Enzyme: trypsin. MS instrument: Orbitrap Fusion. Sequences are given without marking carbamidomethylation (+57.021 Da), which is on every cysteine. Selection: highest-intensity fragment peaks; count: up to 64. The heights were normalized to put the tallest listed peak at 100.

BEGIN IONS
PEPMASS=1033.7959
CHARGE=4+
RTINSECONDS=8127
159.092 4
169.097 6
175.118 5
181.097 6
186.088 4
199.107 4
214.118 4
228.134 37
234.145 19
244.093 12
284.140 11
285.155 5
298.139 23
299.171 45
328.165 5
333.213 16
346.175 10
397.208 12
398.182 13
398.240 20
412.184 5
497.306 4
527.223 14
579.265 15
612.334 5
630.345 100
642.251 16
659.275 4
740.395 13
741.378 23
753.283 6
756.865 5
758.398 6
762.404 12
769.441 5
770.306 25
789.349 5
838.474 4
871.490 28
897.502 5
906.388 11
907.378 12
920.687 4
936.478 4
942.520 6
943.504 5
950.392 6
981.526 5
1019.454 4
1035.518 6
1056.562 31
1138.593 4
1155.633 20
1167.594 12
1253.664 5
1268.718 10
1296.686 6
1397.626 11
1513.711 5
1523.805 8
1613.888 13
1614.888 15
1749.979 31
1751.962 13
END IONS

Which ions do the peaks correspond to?
234.15,y2
333.21,y3
630.35,y6
758.40,y7
871.49,y8
942.52,y9
1056.56,y10
1155.63,y11
1268.72,y12
1613.89,y15
228.13,b2
299.17,b3
398.24,b4
497.31,b5
740.40,b7
981.53,b9
1167.59,b11
1523.81,b14
762.40,b14^2
1749.98,b16
1138.59,b20^2
612.33,y6-H2O
741.38,y7-NH3
1296.69,y23-NH3^2
169.10,internal PA
181.10,internal PT-H2O
186.09,internal QG
199.11,internal PT
214.12,internal VN
244.09,internal NE
284.14,internal PW
285.16,internal VNA
298.14,internal PAE
328.17,internal PTF-H2O
346.18,internal PTF
397.21,internal PAEV
398.18,internal PWN
527.22,internal PWNE
642.25,internal PWNED
770.31,internal PWNEDQ
159.09,immonium W
1614.89,y15 iso1

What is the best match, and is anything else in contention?
VQAVVNELQGEKIDIIPWNEDQPTFLVNALQPAEVSK (99%)